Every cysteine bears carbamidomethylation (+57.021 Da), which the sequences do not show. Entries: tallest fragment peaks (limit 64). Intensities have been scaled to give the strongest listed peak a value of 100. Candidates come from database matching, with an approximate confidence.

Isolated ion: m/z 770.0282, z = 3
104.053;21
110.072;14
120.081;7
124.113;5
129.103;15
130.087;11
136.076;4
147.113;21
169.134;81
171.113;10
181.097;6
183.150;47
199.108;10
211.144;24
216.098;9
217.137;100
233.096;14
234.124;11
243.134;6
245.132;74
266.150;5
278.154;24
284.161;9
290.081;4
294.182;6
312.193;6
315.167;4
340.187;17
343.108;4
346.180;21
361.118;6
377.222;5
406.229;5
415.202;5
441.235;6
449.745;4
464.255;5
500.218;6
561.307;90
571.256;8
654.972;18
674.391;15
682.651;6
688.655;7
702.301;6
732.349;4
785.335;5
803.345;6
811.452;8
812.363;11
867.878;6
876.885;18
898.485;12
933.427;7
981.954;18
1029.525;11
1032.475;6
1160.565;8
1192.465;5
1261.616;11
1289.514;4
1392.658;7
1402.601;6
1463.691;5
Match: LMTPIECAMTMMSHIPSVMK
Est. probability: 0.99
Other candidates: none
Mods: only the fixed ones
Theoretical neutral mass: 2307.0628 Da
Error: +0.0 ppm
Explained intensity: 84%
Bond coverage: 18 of 19
Protein: HEAT repeat-containing protein 5B (HEATR5B, Q9P2D3)
Location: 637-656
Species: Homo sapiens
Order not shown by the fragments: L1-M2
Fragment matches: 104.053 (imm. M) | 110.072 (imm. H) | 129.103 (y1-H2O) | 130.087 (y1-NH3) | 147.113 (y1) | 171.113 (internal-TP-CO) | 181.097 (internal-TP-H2O) | 183.150 (internal-PI-CO) | 199.108 (internal-TP) | 211.144 (internal-PI) | 217.137 (a2) | 233.096 (internal-MT) | 243.134 (internal-IE) | 245.132 (b2) | 266.150 (internal-PSV-H2O) | 278.154 (y2) | 284.161 (internal-PSV) | 290.081 (internal-EC) | 294.182 (internal-TPI-H2O) | 312.193 (internal-TPI) | 340.187 (internal-PIE) | 343.108 (internal-ECA-H2O) | 346.180 (b3) | 361.118 (internal-ECA) | 377.222 (y3) | 406.229 (y7²⁺) | 415.202 (internal-PSVM) | 441.235 (y8-NH3²⁺) | 449.745 (y8²⁺) | 464.255 (y4) | 500.218 (internal-PIEC) | 561.307 (y5) | 571.256 (internal-PIECA) | 654.972 (y17³⁺) | 674.391 (y6) | 688.655 (y18³⁺) | 702.301 (internal-PIECAM) | 732.349 (y13²⁺) | 811.452 (y7) | 812.363 (y14²⁺) | 867.878 (y15-H2O²⁺) | 876.885 (y15²⁺) | 898.485 (y8) | 933.427 (y16²⁺) | 981.954 (y17²⁺) | 1029.525 (y9) | 1032.475 (y18²⁺) | 1160.565 (y10) | 1261.616 (y11) | 1392.658 (y12) | 1463.691 (y13)

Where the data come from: The origin of the sample is Homo sapiens. Experimental condition: material: bladder tissue; method: LC-MS/MS, Q Exactive HF. Proteins were proteolysed with trypsin. Fragmentation method: HCD.